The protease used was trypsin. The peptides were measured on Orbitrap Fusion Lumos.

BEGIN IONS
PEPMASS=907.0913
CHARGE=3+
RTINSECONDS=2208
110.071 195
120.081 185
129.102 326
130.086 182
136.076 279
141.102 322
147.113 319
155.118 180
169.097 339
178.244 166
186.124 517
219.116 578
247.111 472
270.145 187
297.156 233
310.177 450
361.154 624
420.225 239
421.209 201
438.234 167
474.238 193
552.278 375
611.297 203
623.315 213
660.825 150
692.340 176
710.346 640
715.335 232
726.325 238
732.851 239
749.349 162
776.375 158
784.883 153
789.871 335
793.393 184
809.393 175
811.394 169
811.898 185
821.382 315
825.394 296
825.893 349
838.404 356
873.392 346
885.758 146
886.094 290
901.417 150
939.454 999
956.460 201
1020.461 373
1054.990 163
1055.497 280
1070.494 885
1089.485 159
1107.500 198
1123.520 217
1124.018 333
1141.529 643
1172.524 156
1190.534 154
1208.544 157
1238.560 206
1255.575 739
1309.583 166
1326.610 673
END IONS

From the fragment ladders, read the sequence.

Since the precursor at m/z 907.0913 has charge 3+, its neutral mass is 2718.252 Da.

y ladder from the C-terminus, baseline water + proton = 19.018:
y1 147.113: +128.095 = K
y2 310.177: +163.064 = Y
y3 438.234: +128.057 = Q
y4 552.278: +114.044 = N
y5 623.315: +71.037 = A
y6 710.346: +87.031 = S
y7 838.404: +128.058 = Q
y8 939.454: +101.050 = T
y9 1070.494: +131.040 = M
y10 1141.529: +71.035 = A
y11 1255.575: +114.046 = N
y12 1326.610: +71.035 = A
Whole peptide (MH+) minus the last y ion: 1392.65 = a stretch that the mass alone does not identify

b series read N-terminus first; origin at a proton (1.007):
b2 247.111: +246.104 = a gap that may be M(+15.99) + V (this step gives no order)
b3 361.154: +114.043 = N
b4 474.238: +113.084 = L/I
b5 611.297: +137.059 = H
b6 726.325: +115.028 = D
b7 873.392: +147.067 = F
b8 1020.461: +147.069 = F
b9 1107.500: +87.039 = S
b10 1208.544: +101.044 = T

Given the precursor mass, the b ion at 1208.544 and the y ion at 1326.610 break bonds that are 185.11 apart: K(+57.02)

That gives (246.104 Da)NLHDFFSTK(cam)ANAMTQSANQYK; these steps do not settle the rest. I and L are not distinguished.

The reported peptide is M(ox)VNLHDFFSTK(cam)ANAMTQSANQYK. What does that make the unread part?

M(ox)V weighs 246.104, for the gap of 246.104.
Total: 2718.253 Da calculated, 2718.252 Da from the precursor.

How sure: 90%
Ions assigned: y1 147.11, y2 310.18, y3 438.23, y4 552.28, y5 623.32, y6 710.35, y7 838.40, y8 939.45, y9 1070.49, y10 1141.53, y11 1255.58, y12 1326.61, y18^2+ 1054.99, y19^2+ 1123.52, b2 247.11, b3 361.15, b4 474.24, b5 611.30, b6 726.33, b7 873.39, b8 1020.46, b9 1107.50, b10 1208.54, b12^2+ 732.85, b13^2+ 789.87, b14^2+ 825.39, y1-H2O 129.10, y1-NH3 130.09, y3-H2O 420.23, y3-NH3 421.21, y6-H2O 692.34, y7-NH3 821.38, y12-NH3 1309.58, b3-CH4SO 297.16, b7-CH4SO 809.39, b8-CH4SO 956.46, b9-H2O 1089.49, b10-H2O 1190.53, a2 219.12, precursor-CH4SO^3+ 885.76, precursor-NH3^3+ 901.42, immonium H 110.07, immonium F 120.08, immonium Y 136.08, b14^2+ isotope 825.89, precursor-CH4SO^3+ isotope 886.09, y18^2+ isotope 1055.50, y19^2+ isotope 1124.02